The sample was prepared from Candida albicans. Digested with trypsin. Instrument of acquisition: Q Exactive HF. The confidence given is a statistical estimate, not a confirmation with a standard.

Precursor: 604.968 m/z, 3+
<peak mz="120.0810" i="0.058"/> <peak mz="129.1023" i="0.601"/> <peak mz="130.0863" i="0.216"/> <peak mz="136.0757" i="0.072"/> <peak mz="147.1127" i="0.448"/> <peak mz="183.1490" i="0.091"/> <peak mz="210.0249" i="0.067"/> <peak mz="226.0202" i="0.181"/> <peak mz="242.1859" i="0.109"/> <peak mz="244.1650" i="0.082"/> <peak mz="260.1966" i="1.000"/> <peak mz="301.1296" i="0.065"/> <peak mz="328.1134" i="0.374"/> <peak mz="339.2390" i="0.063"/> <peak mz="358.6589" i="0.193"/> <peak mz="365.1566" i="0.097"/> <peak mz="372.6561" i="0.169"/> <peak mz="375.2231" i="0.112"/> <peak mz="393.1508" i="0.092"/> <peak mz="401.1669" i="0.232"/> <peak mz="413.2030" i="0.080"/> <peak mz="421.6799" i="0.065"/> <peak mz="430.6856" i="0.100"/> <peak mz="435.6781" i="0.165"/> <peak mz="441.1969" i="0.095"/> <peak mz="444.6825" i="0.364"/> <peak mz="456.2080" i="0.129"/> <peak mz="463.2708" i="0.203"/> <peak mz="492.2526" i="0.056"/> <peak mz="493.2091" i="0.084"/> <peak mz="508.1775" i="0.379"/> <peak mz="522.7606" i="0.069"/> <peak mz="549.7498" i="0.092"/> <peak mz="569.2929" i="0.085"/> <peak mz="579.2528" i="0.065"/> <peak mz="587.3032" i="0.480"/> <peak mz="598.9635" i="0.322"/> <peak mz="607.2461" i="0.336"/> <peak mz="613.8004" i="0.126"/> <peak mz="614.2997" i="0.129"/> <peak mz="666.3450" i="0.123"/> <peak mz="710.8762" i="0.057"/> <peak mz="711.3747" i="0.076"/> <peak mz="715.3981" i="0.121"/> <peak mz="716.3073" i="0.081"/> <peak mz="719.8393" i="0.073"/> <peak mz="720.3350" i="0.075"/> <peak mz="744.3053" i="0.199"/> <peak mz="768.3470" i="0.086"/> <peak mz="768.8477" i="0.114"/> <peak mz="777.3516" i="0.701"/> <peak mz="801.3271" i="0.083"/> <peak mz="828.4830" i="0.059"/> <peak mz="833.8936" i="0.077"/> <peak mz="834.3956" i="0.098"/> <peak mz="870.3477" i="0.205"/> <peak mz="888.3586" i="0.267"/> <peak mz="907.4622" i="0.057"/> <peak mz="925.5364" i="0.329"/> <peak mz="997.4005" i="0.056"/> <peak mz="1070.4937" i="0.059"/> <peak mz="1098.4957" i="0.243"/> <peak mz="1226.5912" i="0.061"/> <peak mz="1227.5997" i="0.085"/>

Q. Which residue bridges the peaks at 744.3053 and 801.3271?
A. The spacing comes out at 57.0218. That corresponds to glycine (G), residue mass 57.0215.

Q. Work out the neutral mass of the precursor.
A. Applying (m/z − 1.00728) × 3 yields 1811.882 Da.

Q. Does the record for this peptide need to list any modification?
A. Yes. Mods: cyclisation to pyroglutamate on the N-terminus.

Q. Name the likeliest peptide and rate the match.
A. [Gln->pyro-Glu]-QGSHDVHGSPLKPDDIK (0.99)

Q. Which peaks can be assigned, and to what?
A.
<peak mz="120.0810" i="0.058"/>[?] <peak mz="129.1023" i="0.601"/>[y1-H2O] <peak mz="130.0863" i="0.216"/>[y1-NH3] <peak mz="136.0757" i="0.072"/>[?] <peak mz="147.1127" i="0.448"/>[y1] <peak mz="183.1490" i="0.091"/>[?] <peak mz="210.0249" i="0.067"/>[?] <peak mz="226.0202" i="0.181"/>[?] <peak mz="242.1859" i="0.109"/>[y2-H2O] <peak mz="244.1650" i="0.082"/>[?] <peak mz="260.1966" i="1.000"/>[y2] <peak mz="301.1296" i="0.065"/>[?] <peak mz="328.1134" i="0.374"/>[internal-PDD] <peak mz="339.2390" i="0.063"/>[internal-PLK] <peak mz="358.6589" i="0.193"/>[?] <peak mz="365.1566" i="0.097"/>[a4] <peak mz="372.6561" i="0.169"/>[b7^2] <peak mz="375.2231" i="0.112"/>[y3] <peak mz="393.1508" i="0.092"/>[b4] <peak mz="401.1669" i="0.232"/>[b8^2] <peak mz="413.2030" i="0.080"/>[?] <peak mz="421.6799" i="0.065"/>[?] <peak mz="430.6856" i="0.100"/>[?] <peak mz="435.6781" i="0.165"/>[b9-H2O^2] <peak mz="441.1969" i="0.095"/>[internal-PDDI] <peak mz="444.6825" i="0.364"/>[b9^2] <peak mz="456.2080" i="0.129"/>[internal-KPDD] <peak mz="463.2708" i="0.203"/>[y8^2] <peak mz="492.2526" i="0.056"/>[?] <peak mz="493.2091" i="0.084"/>[b10^2] <peak mz="508.1775" i="0.379"/>[b5] <peak mz="522.7606" i="0.069"/>[?] <peak mz="549.7498" i="0.092"/>[b11^2] <peak mz="569.2929" i="0.085"/>[y5-H2O] <peak mz="579.2528" i="0.065"/>[a6] <peak mz="587.3032" i="0.480"/>[y5] <peak mz="598.9635" i="0.322"/>[p-H2O^3] <peak mz="607.2461" i="0.336"/>[b6] <peak mz="613.8004" i="0.126"/>[b12^2] <peak mz="614.2997" i="0.129"/>[b12^2+i] <peak mz="666.3450" i="0.123"/>[internal-PLKPDD] <peak mz="710.8762" i="0.057"/>[y13^2] <peak mz="711.3747" i="0.076"/>[y13^2+i] <peak mz="715.3981" i="0.121"/>[y6] <peak mz="716.3073" i="0.081"/>[a7] <peak mz="719.8393" i="0.073"/>[b14^2] <peak mz="720.3350" i="0.075"/>[b14^2+i] <peak mz="744.3053" i="0.199"/>[b7] <peak mz="768.3470" i="0.086"/>[b15-H2O^2] <peak mz="768.8477" i="0.114"/>[b15-H2O^2+i] <peak mz="777.3516" i="0.701"/>[b15^2] <peak mz="801.3271" i="0.083"/>[b8] <peak mz="828.4830" i="0.059"/>[y7] <peak mz="833.8936" i="0.077"/>[b16^2] <peak mz="834.3956" i="0.098"/>[b16^2+i] <peak mz="870.3477" i="0.205"/>[b9-H2O] <peak mz="888.3586" i="0.267"/>[b9] <peak mz="907.4622" i="0.057"/>[?] <peak mz="925.5364" i="0.329"/>[y8] <peak mz="997.4005" i="0.056"/>[?] <peak mz="1070.4937" i="0.059"/>[a11] <peak mz="1098.4957" i="0.243"/>[b11] <peak mz="1226.5912" i="0.061"/>[b12] <peak mz="1227.5997" i="0.085"/>[b12+i]

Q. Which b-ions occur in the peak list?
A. b4, b5, b6, b7, b8, b9, b10, b11, b12, b14, b15 and b16.

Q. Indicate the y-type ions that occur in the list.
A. y1, y2, y3, y5, y6, y7, y8 and y13.

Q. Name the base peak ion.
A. The m/z 260.1966 peak is y2, meaning the last 2 residues (IK), charge 1+.

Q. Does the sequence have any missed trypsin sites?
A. Missed cleavages: none.